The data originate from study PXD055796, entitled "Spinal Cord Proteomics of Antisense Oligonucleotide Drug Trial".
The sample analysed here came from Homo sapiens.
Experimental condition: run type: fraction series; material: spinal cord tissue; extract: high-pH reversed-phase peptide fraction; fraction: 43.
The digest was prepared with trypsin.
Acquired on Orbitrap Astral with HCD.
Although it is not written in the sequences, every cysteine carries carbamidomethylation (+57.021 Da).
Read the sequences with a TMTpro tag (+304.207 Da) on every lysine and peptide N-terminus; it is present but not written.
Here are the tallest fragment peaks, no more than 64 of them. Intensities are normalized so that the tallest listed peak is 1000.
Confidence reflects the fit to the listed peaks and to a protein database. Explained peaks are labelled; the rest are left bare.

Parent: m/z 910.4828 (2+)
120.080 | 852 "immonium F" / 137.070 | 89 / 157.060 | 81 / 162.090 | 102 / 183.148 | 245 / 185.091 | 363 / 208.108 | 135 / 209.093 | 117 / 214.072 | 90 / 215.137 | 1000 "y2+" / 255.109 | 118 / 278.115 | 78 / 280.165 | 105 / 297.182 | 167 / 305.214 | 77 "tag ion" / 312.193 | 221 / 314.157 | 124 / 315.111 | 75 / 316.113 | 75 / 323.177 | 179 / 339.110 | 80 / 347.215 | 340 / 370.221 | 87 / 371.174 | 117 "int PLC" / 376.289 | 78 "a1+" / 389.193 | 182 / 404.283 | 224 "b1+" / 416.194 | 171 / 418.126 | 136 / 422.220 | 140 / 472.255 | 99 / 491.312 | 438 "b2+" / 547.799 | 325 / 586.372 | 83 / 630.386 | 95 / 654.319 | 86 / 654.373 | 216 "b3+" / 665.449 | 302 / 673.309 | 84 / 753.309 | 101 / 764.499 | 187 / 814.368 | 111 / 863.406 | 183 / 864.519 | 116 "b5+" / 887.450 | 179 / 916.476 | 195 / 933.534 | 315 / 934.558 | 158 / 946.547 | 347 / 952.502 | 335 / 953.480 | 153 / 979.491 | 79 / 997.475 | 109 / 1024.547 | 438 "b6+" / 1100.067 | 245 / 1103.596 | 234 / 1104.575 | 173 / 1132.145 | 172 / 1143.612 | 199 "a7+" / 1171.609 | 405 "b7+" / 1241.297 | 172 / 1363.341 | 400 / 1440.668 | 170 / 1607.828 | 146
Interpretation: VSYPLCFIFSSPV - almost certain
Chemical formula: C81[13C]7H131N15[15N]2O22S
Monoisotopic mass: 1818.9551 Da
Mass error: -2.2 ppm
Measured neutral mass: 1818.951 Da
Cleavage: one end was not made by the enzyme
Order not shown by the fragments: P4-L5, I8-S11, P12-V13